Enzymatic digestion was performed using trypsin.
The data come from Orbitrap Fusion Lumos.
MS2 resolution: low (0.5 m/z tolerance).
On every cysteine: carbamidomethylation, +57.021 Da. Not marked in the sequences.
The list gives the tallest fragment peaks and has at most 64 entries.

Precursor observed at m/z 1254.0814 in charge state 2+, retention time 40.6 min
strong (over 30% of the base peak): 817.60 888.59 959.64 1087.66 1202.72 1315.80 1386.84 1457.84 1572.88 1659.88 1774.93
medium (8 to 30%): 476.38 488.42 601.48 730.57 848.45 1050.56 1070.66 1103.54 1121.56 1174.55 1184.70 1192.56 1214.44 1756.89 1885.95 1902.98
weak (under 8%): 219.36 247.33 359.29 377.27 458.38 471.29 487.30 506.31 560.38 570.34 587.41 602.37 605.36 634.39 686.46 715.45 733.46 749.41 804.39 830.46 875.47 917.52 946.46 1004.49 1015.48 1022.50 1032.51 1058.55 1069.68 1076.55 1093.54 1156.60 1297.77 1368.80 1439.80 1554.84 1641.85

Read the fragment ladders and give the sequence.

In neutral form, the 2+ precursor at m/z 1254.0814 has a mass of 2506.148 Da.

Take water plus a proton (19.018) as the start and read the y series from the C-terminus:
y ion 488.42: +469.40 = residues left unassigned
y ion 601.48: +113.06 = L/I
y ion 730.57: +129.09 = E
y ion 817.60: +87.03 = S
y ion 888.59: +70.99 = A
y ion 959.64: +71.05 = A
y ion 1087.66: +128.02 = K/Q
y ion 1202.72: +115.06 = D
y ion 1315.80: +113.08 = L/I
y ion 1386.84: +71.04 = A
y ion 1457.84: +71.00 = A
y ion 1572.88: +115.04 = D
y ion 1659.88: +87.00 = S
y ion 1774.93: +115.05 = D
y ion 1902.98: +128.05 = K/Q
The gap from the last y ion to the whole peptide (MH+) is 604.18, which corresponds to residues left unassigned

Series: b; read from: N-terminus; start: a proton (1.007):
b2 247.33: +246.32 = maybe D + M, or F + V, or M(+15.99) + V; order not shown
b4 476.38: +229.05 = maybe D + N, or K/Q + T; order not shown
b5 605.36: +128.98 = E
b6 733.46: +128.10 = K/Q
b7 848.45: +114.99 = D
b9 1050.56: +202.11 = maybe A + M, or D + S, or T + T; order not shown
b10 1121.56: +71.00 = A
b11 1192.56: +71.00 = A

From these steps alone: [246.32][229.05]E(K/Q)DSDAALD(K/Q)AASEL[469.40]. I and L are not distinguished.

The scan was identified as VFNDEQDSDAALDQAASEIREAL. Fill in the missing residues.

VF accounts for the 246.32 gap (calc. 246.137).
ND accounts for the 229.05 gap (calc. 229.070).
REAL accounts for the 469.40 gap (calc. 469.265).
The peptide's calculated mass is 2506.146 Da.

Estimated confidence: 99%
What each peak is: 1202.72 y11, 1315.80 y12, 1386.84 y13, 1087.66 y10, 1457.84 y14, 1774.93 y17, 1659.88 y16, 888.59 y8, 817.60 y7, 959.64 y9, 1572.88 y15, 488.42 y4, 1902.98 y18, 601.48 y5, 1070.66 y10-NH3, 730.57 y6, 1885.95 y18-NH3, 1184.70 y11-H2O, 1192.56 b11, 1050.56 b9, 476.38 b4, 1756.89 y17-H2O, 1121.56 b10, 1174.55 b11-H2O, 848.45 b7, 1103.54 b10-H2O, 1032.51 b9-H2O, 605.36 b5, 733.46 b6, 1641.85 y16-H2O, 1297.77 y12-H2O, 247.33 b2, 830.46 b7-H2O, 219.36 a2, 1368.80 y13-H2O, 587.41 b5-H2O, 715.45 b6-H2O, 1554.84 y15-H2O, 471.29 y4-NH3, 1439.80 y14-H2O, 1022.50 a9, 458.38 b4-H2O, 1093.54 a10, 1069.68 y10-H2O, 602.37 y5 iso1, 917.52 b8-H2O